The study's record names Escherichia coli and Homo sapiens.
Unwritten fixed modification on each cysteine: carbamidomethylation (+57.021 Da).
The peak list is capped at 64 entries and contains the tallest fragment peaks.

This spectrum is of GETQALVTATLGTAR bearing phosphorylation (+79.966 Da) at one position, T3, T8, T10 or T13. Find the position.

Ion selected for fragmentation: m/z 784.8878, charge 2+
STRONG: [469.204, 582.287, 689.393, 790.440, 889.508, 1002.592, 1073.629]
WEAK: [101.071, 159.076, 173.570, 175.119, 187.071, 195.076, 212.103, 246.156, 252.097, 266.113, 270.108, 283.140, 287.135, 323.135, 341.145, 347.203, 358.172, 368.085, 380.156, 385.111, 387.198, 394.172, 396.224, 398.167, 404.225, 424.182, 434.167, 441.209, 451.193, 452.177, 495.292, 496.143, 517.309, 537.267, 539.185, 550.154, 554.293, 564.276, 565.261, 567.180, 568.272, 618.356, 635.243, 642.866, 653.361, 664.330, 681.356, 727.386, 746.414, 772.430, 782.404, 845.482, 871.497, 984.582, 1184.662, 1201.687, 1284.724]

T3 fits y8 at 790.440, y9 at 889.508 and y10 at 1002.592; the alternative, T8, fails to. The evidence from y8 at 790.440, y9 at 889.508 and y10 at 1002.592 fits T3 and not T10. y8 at 790.440, y9 at 889.508 and y10 at 1002.592 can be matched with the modification on T3, but not with it on T13. The peptide is GET(ph)QALVTATLGTAR; the site is T3.

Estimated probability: 0.99
Peak assignments: 101.07 [imm. Q], 159.08 [a2], 175.12 [y1], 187.07 [b2], 246.16 [y2], 270.11 [b3-H3PO4], 347.20 [y3], 368.09 [b3], 387.20 [y4-NH3], 398.17 [b4-H3PO4], 404.23 [y4], 469.20 [b5-H3PO4], 496.14 [b4], 517.31 [y5], 539.19 [a5], 550.15 [b5-NH3], 567.18 [b5], 582.29 [b6-H3PO4], 618.36 [y6], 642.87 [y13-H3PO4²⁺], 681.36 [b7-H3PO4], 689.39 [y7], 772.43 [y8-H2O], 782.40 [b8-H3PO4], 790.44 [y8], 871.50 [y9-H2O], 889.51 [y9], 984.58 [y10-H2O], 1002.59 [y10], 1073.63 [y11], 1184.66 [y12-NH3], 1201.69 [y12], 1284.72 [y13-H3PO4]